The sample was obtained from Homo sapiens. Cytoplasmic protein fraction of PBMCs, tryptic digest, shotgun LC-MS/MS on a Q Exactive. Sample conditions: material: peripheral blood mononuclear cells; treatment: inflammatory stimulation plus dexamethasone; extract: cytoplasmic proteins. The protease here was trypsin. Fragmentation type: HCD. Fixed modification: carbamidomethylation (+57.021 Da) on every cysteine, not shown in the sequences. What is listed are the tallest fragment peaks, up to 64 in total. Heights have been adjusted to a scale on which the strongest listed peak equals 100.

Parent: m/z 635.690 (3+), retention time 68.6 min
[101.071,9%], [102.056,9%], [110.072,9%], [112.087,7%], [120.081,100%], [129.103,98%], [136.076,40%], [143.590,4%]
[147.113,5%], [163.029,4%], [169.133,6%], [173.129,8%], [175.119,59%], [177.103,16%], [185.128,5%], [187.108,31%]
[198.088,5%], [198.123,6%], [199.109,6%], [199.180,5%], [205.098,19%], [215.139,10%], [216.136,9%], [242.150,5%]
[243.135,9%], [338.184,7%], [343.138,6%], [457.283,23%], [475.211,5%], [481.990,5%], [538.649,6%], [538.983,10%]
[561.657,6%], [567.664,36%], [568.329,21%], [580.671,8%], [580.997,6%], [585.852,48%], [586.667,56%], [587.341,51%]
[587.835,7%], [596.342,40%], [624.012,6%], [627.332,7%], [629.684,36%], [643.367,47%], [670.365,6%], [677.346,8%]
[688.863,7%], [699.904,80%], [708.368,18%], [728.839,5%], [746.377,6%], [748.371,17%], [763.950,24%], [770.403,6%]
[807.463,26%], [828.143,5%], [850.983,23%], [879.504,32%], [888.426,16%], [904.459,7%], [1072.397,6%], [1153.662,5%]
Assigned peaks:
* 175.119 = y(1)
* 457.283 = y(7)++
* 585.852 = y(9)++
* 643.367 = y(10)++
* 699.904 = y(11)++
* 763.950 = y(12)++
* 807.463 = y(13)++
* 538.649 = y(13)+++
* 850.983 = y(14)++
* 567.664 = y(14)+++
* 879.504 = y(15)++
* 586.667 = y(15)+++
* 205.098 = b(2)
* 670.365 = y(5)-NH3
* 1153.662 = y(9)-NH3
* 177.103 = a(2)
* 629.684 = precursor-H2O+++
* 198.123 = int(SK-H2O)
* 215.139 = int(EL-CO)
* 216.136 = int(SK)
* 243.135 = int(EL)
* 102.056 = immonium E
* 112.087 = immonium R-NH3
* 120.081 = immonium F
* 538.983 = y(13)+++ iso1
Rank 1: FGSSKIDKELINRIER 0.99
PTMs: none
Molecular formula: C83H141N25O26
Matched intensity: 58%
Bond coverage: 9 of 15